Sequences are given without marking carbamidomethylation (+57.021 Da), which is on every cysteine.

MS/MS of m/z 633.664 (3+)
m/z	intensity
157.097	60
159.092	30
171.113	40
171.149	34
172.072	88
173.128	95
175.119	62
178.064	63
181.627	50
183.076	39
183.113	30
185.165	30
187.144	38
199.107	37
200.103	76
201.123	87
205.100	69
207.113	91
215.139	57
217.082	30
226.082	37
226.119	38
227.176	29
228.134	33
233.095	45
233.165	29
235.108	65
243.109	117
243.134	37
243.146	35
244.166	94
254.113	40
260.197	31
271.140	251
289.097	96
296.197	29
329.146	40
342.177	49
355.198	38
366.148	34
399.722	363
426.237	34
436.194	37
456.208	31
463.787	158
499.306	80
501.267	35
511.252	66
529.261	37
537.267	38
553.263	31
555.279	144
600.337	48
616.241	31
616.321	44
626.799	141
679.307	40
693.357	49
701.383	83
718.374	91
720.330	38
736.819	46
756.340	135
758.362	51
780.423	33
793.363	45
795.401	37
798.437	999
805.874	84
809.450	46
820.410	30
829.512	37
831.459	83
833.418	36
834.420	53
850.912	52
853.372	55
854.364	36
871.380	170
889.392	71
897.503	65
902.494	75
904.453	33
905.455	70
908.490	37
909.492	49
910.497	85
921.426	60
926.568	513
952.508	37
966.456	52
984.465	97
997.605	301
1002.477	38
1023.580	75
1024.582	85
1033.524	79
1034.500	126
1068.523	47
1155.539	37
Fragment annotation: y7 (798.44), y7^2+ (399.72), b9-H2O (871.38), int(PTVQE) (555.28), b10-H2O (984.47), y2 (244.17), y6 (701.38), b2 (200.10), b9 (889.39), b5-H2O (511.25), y8 (897.50), y5 (600.34), b3 (329.15), b2-NH3 (183.08), b10 (1002.48), y3-H2O (355.20), b5 (529.26), y4 (501.27), int(PTVQ) (426.24), y7-H2O (780.42)
Top candidate: AQESISEGSLVPTVQEPK
Est. probability: 99%
Mods: none
Calculated monoisotopic mass: 1897.9633 Da
Cleavages seen: 10 of 17
Measured neutral mass: 1897.970 Da

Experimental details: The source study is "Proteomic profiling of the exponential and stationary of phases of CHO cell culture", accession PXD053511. Sampled organism(s): Cricetulus griseus. Conditions of this sample: strain: CHO-K1GS (non-antibody producing); material: cell pellet; medium: CD FortiCHO with 4 mM L-glutamine; treatment: cycloheximide before harvest; dose: 100 µg/ml for 5 min; time: 96 h (exponential phase). The sample was digested using trypsin. Mass spectrometer Orbitrap Eclipse, fragmentation HCD.